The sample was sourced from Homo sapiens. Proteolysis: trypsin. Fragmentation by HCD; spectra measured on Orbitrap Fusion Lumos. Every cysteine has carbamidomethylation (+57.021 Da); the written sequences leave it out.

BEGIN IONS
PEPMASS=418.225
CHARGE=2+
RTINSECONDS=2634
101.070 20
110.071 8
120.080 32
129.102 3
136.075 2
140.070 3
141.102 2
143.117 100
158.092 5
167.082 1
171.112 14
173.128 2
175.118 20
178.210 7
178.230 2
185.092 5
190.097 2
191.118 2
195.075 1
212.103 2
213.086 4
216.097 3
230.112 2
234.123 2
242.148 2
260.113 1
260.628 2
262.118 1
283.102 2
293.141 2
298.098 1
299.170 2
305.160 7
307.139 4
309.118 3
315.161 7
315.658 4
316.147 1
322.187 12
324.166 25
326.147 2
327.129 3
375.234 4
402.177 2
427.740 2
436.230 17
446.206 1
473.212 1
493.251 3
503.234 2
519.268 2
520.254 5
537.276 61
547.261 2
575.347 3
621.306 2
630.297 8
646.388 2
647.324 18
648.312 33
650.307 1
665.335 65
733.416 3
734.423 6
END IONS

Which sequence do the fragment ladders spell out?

Given a precursor m/z of 418.225 and a charge of 2+, the neutral mass equals 834.435 Da.

y fragments, read from the C-terminus, starting with one water and one proton (19.018):
y1 175.118: +156.100 = R
y2 322.187: +147.069 = F
y3 436.230: +114.043 = N
y4 537.276: +101.046 = T
y5 665.335: +128.059 = Q
Going from the last y ion to the whole peptide (MH+): 170.11 = a mass that would fit A + V, or G + L/I

b-ion ladder, read starting at the N-terminus, from a single proton (1.007):
b2 171.112: +170.105 = a mass that would fit A + V, or G + L/I
b3 299.170: +128.058 = Q

Reading, N- to C-terminus: [170.105 Da]QTNFR (unresolved stretches are given as masses).

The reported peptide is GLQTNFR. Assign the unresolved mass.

- GL: calculated 170.106, observed 170.105
The peptide's calculated mass is 834.435 Da.

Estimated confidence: very likely, 95%
Matched peaks:
101.070,imm Q
120.080,imm F
143.117,a2
158.092,y1-NH3
171.112,b2
175.118,y1
212.103,QT-H2O internal
216.097,TN internal
230.112,QT internal
234.123,NF-CO internal
242.148,LQ internal
260.628,y4-NH3²⁺
262.118,NF internal
299.170,b3
305.160,y2-NH3
322.187,y2
324.166,y5-H2O²⁺
436.230,y3
519.268,y4-H2O
520.254,y4-NH3
537.276,y4
647.324,y5-H2O
648.312,y5-NH3
665.335,y5
Likely also present: FACHSASLTVR, 3+, precursor 416.88. Ions: y3 375.234, y5 575.347, y6 646.388, y7 733.416